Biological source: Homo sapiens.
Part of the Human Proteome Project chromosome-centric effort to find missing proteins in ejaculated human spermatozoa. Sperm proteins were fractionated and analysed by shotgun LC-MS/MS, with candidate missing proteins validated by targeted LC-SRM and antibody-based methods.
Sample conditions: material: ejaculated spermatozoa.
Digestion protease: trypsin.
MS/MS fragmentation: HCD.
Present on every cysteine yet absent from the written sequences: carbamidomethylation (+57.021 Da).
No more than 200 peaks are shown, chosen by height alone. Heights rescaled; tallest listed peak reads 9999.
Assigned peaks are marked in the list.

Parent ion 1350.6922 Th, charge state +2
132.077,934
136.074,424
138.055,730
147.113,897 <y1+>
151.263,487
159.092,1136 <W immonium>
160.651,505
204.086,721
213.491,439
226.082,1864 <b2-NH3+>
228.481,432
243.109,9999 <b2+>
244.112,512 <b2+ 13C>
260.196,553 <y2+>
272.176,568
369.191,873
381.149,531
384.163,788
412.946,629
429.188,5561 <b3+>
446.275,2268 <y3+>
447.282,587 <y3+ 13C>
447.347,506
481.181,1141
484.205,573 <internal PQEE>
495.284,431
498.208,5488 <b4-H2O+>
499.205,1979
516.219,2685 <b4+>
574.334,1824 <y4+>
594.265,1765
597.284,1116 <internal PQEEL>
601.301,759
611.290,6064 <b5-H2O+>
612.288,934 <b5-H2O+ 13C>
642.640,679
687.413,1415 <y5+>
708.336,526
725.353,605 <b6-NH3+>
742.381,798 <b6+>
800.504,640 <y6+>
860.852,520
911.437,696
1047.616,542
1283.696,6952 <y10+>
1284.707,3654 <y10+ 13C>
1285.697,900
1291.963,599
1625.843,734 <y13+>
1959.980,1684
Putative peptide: NQWSIIGEFNN(deam)LPQEELLQWIK
Estimated confidence: 0.40
Alternative assignments: NQWSIIGEFN(deam)NLPQEELLQWIK (0.40); NQWSIIGEFNNLPQEELLQWIK isolated at M+1 (0.15)
Protein match: Probable C-mannosyltransferase DPY19L2 (DPY19L2, Q6NUT2)